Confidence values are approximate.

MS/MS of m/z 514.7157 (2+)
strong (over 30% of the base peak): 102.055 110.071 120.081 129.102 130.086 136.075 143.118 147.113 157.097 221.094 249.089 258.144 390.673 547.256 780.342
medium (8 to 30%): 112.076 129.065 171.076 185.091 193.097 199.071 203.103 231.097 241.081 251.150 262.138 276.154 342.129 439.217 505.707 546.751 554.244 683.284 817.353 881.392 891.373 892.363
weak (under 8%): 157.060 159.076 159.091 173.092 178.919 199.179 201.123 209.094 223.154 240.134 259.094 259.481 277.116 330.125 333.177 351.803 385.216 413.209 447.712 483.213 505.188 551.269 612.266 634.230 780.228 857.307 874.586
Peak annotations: 147.11 = y1 +K, 276.15 = y2 +E, 439.22 = y3 +Y, 554.24 = y4 +D, 683.28 = y5 +E, 780.34 = y6 +P, 390.67 = y6^2, 881.39 = y7 +T, 249.09 = b2 +M(ox)T, 129.10 = y1-H2O, 130.09 = y1-NH3, 258.14 = y2-H2O, 185.09 = b2-CH4SO, 221.09 = a2, 505.71 = precursor-H2O^2, 342.13 = internal PED, 505.19 = internal PEDY, 634.23 = internal PEDYE, 102.06 = imm. E, 136.08 = imm. Y
ID: M(ox)TPEDYEK
Reliability: 99%
Also possible: n/a
Modifications: oxidation on M1
Chemical formula: C43H65N9O18S
Monoisotopic mass: 1027.4168 Da
Precursor error: +0.0 ppm
Share of listed intensity explained: 55%
Bond coverage: 7 of 7
Residues the ladder does not order: none

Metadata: Taxonomy: Homo sapiens. The sample: material: colorectal tissue, microdissected cells (FFPE); clinical group: adenoma. The peptides come from proteins digested with trypsin. Which fragmentation method? HCD.